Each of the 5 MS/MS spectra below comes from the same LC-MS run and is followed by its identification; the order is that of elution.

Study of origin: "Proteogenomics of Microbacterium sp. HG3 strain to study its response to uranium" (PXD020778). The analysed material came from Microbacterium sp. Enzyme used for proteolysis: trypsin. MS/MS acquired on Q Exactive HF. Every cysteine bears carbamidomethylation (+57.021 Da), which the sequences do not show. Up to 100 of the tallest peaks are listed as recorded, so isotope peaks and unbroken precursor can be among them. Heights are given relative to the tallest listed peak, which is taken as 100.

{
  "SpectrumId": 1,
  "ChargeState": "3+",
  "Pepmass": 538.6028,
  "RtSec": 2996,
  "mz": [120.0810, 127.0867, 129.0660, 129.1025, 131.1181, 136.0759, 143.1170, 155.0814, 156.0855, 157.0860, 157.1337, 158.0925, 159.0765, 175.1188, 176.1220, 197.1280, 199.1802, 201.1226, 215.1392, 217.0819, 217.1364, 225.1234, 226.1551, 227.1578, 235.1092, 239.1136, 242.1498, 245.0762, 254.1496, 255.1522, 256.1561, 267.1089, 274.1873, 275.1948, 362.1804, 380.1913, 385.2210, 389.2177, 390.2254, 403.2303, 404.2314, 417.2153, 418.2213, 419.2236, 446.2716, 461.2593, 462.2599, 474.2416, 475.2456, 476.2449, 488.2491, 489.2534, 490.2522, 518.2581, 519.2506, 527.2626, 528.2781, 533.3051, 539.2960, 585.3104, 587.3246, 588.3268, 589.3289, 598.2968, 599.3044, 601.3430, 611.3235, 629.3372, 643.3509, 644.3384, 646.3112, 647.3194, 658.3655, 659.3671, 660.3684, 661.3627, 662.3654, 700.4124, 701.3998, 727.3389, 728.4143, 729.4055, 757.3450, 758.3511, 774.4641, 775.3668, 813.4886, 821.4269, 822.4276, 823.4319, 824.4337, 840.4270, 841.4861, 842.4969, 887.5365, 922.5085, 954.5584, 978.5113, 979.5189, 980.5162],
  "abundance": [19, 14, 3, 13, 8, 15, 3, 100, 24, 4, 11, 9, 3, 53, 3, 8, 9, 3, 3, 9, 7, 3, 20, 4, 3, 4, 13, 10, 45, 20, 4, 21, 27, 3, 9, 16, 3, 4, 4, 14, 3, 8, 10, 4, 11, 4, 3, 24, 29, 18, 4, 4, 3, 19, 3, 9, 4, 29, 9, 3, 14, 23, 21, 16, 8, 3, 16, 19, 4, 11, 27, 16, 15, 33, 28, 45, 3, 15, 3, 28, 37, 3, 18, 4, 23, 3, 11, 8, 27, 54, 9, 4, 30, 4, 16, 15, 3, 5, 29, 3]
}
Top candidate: HEIFAELQQDEVR
Match confidence: 99%
PTMs: none
Theoretical neutral mass: 1612.7845 Da
Intensity explained: 24%
Peaks accounted for: 120.0810 is immonium F | 158.0925 is y1-NH3 | 175.1188 is y1 | 176.1220 is y1 13C | 239.1136 is a2 | 267.1089 is b2 | 274.1873 is y2 | 362.1804 is b3-H2O | 380.1913 is b3 | 385.2210 is y3-H2O | 403.2303 is y3 | 404.2314 is y3 13C | 518.2581 is y4 | 527.2626 is b4 | 598.2968 is b5 | 599.3044 is b5 13C | 646.3112 is y5 | 647.3194 is y5 13C | 727.3389 is b6 | 757.3450 is y6-NH3 | 758.3511 is y6-NH3 13C | 840.4270 is b7
Likely co-fragmented peptide: GRGSVATVLIQSGTLR (3+), giving 446.2716 is y4 | 533.3051 is y5 | 629.3372 is b7 | 661.3627 is y6 | 841.4861 is b9 | 887.5365 is y8

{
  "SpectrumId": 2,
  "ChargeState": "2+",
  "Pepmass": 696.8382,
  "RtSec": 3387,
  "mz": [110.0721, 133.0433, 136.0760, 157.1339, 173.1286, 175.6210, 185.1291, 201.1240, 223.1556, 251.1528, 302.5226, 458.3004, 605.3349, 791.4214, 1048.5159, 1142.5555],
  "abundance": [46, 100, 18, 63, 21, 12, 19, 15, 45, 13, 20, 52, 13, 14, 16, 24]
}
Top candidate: ALCGEAWM[+15.9949]PTLK
Match confidence: 90%
PTMs: oxidation on M8
Theoretical neutral mass: 1391.6577 Da
Intensity explained: 56%
Peaks accounted for: 133.0433 is immonium C(cam) | 157.1339 is a2 | 185.1291 is b2 | 458.3004 is y4 | 605.3349 is y5 | 791.4214 is y6 | 1048.5159 is y9

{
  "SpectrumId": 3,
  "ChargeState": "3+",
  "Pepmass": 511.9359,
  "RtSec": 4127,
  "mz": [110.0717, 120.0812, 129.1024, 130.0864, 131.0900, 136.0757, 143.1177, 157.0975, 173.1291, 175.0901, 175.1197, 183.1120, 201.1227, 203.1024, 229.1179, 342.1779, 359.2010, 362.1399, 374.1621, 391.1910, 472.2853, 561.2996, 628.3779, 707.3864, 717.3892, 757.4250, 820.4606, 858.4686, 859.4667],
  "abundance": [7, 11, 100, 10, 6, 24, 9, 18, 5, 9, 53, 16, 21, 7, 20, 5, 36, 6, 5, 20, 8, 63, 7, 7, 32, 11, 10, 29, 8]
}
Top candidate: METSIVGVGVGITDR
Match confidence: 90%
PTMs: none
Theoretical neutral mass: 1532.7868 Da
Intensity explained: 38%
Peaks accounted for: 175.1197 is y1 | 359.2010 is y7++ | 362.1399 is b3 | 374.1621 is y3-NH3 | 391.1910 is y3 | 561.2996 is y5 | 717.3892 is y7

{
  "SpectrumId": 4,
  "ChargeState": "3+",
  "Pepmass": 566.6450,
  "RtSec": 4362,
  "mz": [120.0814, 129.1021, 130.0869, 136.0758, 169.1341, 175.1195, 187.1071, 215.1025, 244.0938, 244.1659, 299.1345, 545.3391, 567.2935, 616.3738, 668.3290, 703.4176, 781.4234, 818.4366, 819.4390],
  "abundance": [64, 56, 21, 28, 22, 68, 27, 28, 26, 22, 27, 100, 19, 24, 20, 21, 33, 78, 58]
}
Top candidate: APVNATNIVDSAGTVLR
Match confidence: 90%
PTMs: none
Theoretical neutral mass: 1696.9108 Da
Intensity explained: 61%
Peaks accounted for: 175.1195 is y1 | 187.1071 is internal VD-CO | 215.1025 is internal VD | 545.3391 is y5 | 616.3738 is y6 | 668.3290 is b7 | 703.4176 is y7 | 781.4234 is b8 | 818.4366 is y8 | 819.4390 is y8 13C

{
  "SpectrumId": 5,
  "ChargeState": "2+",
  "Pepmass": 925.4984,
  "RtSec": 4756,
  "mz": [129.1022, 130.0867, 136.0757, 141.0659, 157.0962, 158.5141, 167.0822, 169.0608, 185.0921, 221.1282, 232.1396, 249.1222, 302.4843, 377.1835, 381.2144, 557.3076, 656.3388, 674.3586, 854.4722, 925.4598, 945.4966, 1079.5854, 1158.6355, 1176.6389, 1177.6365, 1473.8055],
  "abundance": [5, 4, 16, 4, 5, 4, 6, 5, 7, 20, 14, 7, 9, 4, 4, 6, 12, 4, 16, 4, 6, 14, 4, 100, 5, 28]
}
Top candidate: TFQPSLPPQPLSPLDGR
Match confidence: 90%
PTMs: none
Theoretical neutral mass: 1848.9734 Da
Intensity explained: 80%
Peaks accounted for: 157.0962 is internal PS-CO | 167.0822 is internal PS-H2O | 185.0921 is internal PS | 221.1282 is a2 | 232.1396 is y2 | 249.1222 is b2 | 377.1835 is b3 | 557.3076 is y5 | 656.3388 is b6-H2O | 674.3586 is b6 | 854.4722 is y8 | 1079.5854 is y10 | 1158.6355 is y11-H2O | 1176.6389 is y11 | 1177.6365 is y11 13C | 1473.8055 is y14